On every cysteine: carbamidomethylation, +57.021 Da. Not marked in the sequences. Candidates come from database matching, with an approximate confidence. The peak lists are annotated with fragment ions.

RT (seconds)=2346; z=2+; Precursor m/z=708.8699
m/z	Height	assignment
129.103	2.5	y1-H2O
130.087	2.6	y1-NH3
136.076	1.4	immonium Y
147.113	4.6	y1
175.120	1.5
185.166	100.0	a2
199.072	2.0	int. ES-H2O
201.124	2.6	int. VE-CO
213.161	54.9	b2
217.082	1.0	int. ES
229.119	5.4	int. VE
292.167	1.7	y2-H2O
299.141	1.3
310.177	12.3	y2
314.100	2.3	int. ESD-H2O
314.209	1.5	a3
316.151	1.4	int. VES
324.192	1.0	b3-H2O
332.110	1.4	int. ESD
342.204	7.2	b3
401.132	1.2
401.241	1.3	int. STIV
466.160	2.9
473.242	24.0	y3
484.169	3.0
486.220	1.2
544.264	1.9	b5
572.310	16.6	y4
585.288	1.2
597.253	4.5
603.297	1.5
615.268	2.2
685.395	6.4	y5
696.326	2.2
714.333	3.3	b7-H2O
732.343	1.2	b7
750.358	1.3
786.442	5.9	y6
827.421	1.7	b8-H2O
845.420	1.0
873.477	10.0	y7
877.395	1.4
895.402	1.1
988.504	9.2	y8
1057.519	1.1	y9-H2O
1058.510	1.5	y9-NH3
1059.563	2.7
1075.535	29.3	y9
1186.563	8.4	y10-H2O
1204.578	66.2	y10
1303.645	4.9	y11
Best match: IVESDSTIVYYK
Match confidence: 99%
PTMs: none
Monoisotopic mass: 1415.7184 Da
Mass error: +4.8 ppm
Share of listed intensity explained: 93%
Bonds covered: 11 of 11
Protein's organism: Homo sapiens
Precursor neutral mass: 1415.725 Da
Order not shown by the fragments: none

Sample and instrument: The sample comes from Homo sapiens. Fragmented using HCD.